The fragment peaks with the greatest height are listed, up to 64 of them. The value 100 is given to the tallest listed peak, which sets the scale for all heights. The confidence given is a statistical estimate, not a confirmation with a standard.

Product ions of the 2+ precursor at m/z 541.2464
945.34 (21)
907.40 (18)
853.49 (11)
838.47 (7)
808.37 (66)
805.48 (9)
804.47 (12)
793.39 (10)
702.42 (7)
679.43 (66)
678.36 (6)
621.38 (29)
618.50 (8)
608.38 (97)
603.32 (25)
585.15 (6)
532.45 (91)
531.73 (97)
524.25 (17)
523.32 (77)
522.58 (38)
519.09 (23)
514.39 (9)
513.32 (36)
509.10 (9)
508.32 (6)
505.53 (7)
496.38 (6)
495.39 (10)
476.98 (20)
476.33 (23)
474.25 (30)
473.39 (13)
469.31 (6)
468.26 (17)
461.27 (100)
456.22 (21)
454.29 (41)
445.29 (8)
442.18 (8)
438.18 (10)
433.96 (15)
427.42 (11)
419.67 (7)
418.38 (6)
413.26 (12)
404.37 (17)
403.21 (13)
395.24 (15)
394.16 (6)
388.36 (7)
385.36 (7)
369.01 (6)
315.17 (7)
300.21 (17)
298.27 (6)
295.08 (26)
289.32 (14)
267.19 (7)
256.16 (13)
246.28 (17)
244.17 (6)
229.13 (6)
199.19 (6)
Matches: {"SSVEAFGDGGR": "99%"}
PTMs: none
Molecular formula: C44H68N14O18
Error: -4.9 ppm
Share of listed intensity explained: 50%
Bond coverage: 7 of 10
Ions assigned: 246.28 is a3 | 256.16 is b3-18 | 289.32 is y3 | 385.36 is b4-18 | 403.21 is b4 | 404.37 is y4 | 454.29 is y9^2 | 456.22 is b5-18 | 461.27 is y5 | 474.25 is b5 | 532.45 is parent-18^2 | 603.32 is b6-18 | 608.38 is y6 | 621.38 is b6 | 678.36 is b7 | 679.43 is y7 | 793.39 is b8 | 808.37 is y8 | 907.40 is b10 or y9

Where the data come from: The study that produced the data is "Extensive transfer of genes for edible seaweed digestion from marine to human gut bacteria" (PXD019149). Organism of origin: Bacteroides thetaiotaomicron. Bacteroides thetaiotaomicron strain 3731 was grown on seaweed-derived carrageenan or galactose as the sole carbon source, in triplicate. Soluble, secreted and membrane proteomes were enriched and analysed by LC-MS/MS to find proteins used in seaweed polysaccharide degradation. Sample details: strain: 3731. The enzyme used for digestion was trypsin. MS2 spectra: CID, acquired on LTQ Orbitrap Classic. Fragment tolerance: 0.5 m/z.